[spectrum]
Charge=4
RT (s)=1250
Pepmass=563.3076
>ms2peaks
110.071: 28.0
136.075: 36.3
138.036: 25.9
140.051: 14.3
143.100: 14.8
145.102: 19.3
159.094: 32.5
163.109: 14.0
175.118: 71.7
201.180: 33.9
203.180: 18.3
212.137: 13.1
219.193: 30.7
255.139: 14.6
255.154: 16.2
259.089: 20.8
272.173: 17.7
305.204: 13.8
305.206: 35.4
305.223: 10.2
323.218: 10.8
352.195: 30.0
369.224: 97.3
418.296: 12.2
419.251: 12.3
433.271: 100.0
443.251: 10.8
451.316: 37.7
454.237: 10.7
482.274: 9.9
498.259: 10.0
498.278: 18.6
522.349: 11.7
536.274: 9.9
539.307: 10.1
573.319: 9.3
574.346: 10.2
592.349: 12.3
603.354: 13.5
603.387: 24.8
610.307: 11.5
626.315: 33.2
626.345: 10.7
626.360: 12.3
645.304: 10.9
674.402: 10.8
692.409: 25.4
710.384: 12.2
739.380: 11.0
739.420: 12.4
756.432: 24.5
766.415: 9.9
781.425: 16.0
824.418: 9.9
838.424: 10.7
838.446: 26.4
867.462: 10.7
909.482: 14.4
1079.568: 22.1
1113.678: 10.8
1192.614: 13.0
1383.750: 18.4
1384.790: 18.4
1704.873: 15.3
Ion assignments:
175.118	y1
272.173	y2
369.224	y3
498.259	y4
626.315	y5
739.420	y6
867.462	y7
1192.614	y10
739.380	y12 2+
824.418	y14 2+
1704.873	y15
909.482	y16 2+
433.271	b1
603.387	b3
674.402	b4
1383.750	b10
692.409	b10 2+
756.432	b11 2+
255.139	y2-NH3
352.195	y3-NH3
539.307	y9-H2O 2+
626.360	b9-NH3 2+
482.274	internal VERP
305.206	tag ion
Ranked matches:
1) [iTRAQ8plex]-QLGAVERPLDQLQEPPR (prob. 0.50)
2) [iTRAQ8plex]-QLGAVERPIDQLQEPPR (prob. 0.50)
These differ only by I and L, which have the same mass.
Precursor neutral mass: 2249.201 Da

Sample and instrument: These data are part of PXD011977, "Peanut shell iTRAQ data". The sample originates from Arachis hypogaea. Sample details: run type: fraction series; material: shell; extract: high-pH reversed-phase peptide fraction; itraq channels: mixed treatment conditions. Protease: trypsin. The measurements were made on TripleTOF 5600.